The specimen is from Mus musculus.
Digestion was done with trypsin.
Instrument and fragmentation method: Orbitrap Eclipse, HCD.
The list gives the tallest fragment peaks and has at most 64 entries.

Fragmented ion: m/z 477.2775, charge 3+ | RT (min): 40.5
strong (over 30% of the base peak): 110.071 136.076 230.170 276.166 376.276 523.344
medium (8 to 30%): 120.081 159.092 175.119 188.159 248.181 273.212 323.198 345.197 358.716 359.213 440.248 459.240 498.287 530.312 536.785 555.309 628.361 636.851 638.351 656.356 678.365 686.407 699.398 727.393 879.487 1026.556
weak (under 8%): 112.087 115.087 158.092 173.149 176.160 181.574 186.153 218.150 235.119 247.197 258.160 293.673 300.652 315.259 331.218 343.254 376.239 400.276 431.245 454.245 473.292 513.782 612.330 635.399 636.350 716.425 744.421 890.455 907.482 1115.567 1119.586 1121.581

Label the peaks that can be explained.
{"112.087": "immonium R-17", "120.081": "immonium F", "136.076": "immonium Y", "230.170": "whole tag", "258.160": "b2^2+", "331.218": "a1", "359.213": "b1", "376.276": "y1", "454.245": "b6^2+", "498.287": "b2-17", "523.344": "y2", "555.309": "b3-17", "656.356": "b4-17", "686.407": "y3", "716.425": "a5", "727.393": "b5-17", "744.421": "b5", "879.487": "a6", "890.455": "b6-17", "907.482": "b6"}

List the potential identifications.
[TMT6plex]-ERGTAYFK[TMT6plex], very high

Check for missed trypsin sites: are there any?
1 (after R2).

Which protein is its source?
Peptidyl-prolyl cis-trans isomerase FKBP4 (Fkbp4, P30416), residues 275 to 282.